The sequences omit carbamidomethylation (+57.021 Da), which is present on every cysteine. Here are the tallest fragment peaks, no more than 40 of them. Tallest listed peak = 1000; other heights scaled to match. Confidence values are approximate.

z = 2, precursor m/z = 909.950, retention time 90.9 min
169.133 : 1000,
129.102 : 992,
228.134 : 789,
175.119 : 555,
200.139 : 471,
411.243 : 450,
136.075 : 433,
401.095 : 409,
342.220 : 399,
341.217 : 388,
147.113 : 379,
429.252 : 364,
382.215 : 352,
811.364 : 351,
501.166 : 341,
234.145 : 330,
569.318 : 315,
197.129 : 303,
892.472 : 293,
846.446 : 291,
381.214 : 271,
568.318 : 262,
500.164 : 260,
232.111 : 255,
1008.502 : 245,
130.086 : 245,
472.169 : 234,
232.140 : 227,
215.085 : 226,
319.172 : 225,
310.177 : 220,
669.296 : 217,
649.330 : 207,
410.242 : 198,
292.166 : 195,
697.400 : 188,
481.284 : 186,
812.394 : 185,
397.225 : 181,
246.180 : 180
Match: MTLEGHAAPVYGVCVSK
Estimated confidence: probable
Mods: only the fixed ones | Monoisotopic mass: 1817.8804 Da | Intensity explained: 28% | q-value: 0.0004 | Residues whose order the peaks leave open: M1-H6, P9-V10, G12-V15
Annotation:
169.133 : 1000 <n/a>,
129.102 : 992 <y1-H2O>,
228.134 : 789 <n/a>,
175.119 : 555 <n/a>,
200.139 : 471 <n/a>,
411.243 : 450 <n/a>,
136.075 : 433 <Y immonium>,
401.095 : 409 <n/a>,
342.220 : 399 <n/a>,
341.217 : 388 <n/a>,
147.113 : 379 <y1>,
429.252 : 364 <n/a>,
382.215 : 352 <n/a>,
811.364 : 351 <b8>,
501.166 : 341 <n/a>,
234.145 : 330 <y2>,
569.318 : 315 <n/a>,
197.129 : 303 <n/a>,
892.472 : 293 <n/a>,
846.446 : 291 <n/a>,
381.214 : 271 <n/a>,
568.318 : 262 <n/a>,
500.164 : 260 <n/a>,
232.111 : 255 <n/a>,
1008.502 : 245 <y9>,
130.086 : 245 <y1-NH3>,
472.169 : 234 <n/a>,
232.140 : 227 <n/a>,
215.085 : 226 <b2-H2O>,
319.172 : 225 <n/a>,
310.177 : 220 <n/a>,
669.296 : 217 <b6>,
649.330 : 207 <y6>,
410.242 : 198 <n/a>,
292.166 : 195 <n/a>,
697.400 : 188 <n/a>,
481.284 : 186 <n/a>,
812.394 : 185 <y7>,
397.225 : 181 <n/a>,
246.180 : 180 <n/a>

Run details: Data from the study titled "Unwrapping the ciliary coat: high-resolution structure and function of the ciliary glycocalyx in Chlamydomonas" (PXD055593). Species: Chlamydomonas reinhardtii. Isolated cilia lysed in Tris/SDS buffer with sonication, 60 µg protein digested with trypsin and desalted; nano-LC on a 50 cm C18 column, Q Exactive HF, in-source collision-induced dissociation MS/MS for N-glycopeptide identification. Conditions of this sample: strain: M32; genotype: wild type; material: isolated cilia. Proteins were cut into peptides with trypsin. Setup: Q Exactive HF, HCD.